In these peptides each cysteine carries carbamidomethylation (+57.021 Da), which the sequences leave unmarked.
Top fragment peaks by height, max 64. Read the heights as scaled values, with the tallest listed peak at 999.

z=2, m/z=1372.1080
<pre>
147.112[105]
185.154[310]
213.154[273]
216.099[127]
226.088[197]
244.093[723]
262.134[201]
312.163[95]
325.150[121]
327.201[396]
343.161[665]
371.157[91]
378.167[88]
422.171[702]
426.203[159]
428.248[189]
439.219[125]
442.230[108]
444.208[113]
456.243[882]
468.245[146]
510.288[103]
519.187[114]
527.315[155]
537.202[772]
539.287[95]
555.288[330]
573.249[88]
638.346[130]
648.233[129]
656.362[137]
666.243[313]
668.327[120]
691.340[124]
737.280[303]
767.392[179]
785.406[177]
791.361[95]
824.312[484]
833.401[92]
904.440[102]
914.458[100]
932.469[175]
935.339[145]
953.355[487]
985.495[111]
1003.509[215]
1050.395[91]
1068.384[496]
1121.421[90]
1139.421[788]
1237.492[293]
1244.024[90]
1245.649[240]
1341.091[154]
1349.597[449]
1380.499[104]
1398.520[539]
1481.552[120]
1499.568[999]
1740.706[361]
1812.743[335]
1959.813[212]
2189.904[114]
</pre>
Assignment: LVNEVTEFAK[Glutaryl]TCVADESAENCDK (tentative)
Measured neutral mass: 2742.201 Da
Labelled peaks: 147.112 -> y1, 325.150 -> internal VNE-18, 327.201 -> b3, 343.161 -> internal VNE, 378.167 -> internal TEF, 422.171 -> y3, 428.248 -> a4, 439.219 -> b4-17, 442.230 -> internal VNEV, 444.208 -> internal NEVT, 456.243 -> b4, 519.187 -> y4-17, 638.346 -> b6-18, 648.233 -> y5-17, 656.362 -> b6, 767.392 -> b7-18, 785.406 -> b7, 914.458 -> b8-18, 932.469 -> b8, 935.339 -> y8-17, 985.495 -> b9-18, 1003.509 -> b9, 1121.421 -> y10-17, 1237.492 -> y11, 1245.649 -> b10, 1380.499 -> y12-17, 1481.552 -> y13-17, 1740.706 -> y14

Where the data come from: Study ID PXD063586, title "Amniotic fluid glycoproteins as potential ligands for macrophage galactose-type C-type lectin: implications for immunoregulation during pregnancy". Sample from Homo sapiens. Recorded for this sample: material: amniotic fluid. Proteolytic enzyme: trypsin. The instrument in this experiment was Orbitrap Exploris 480.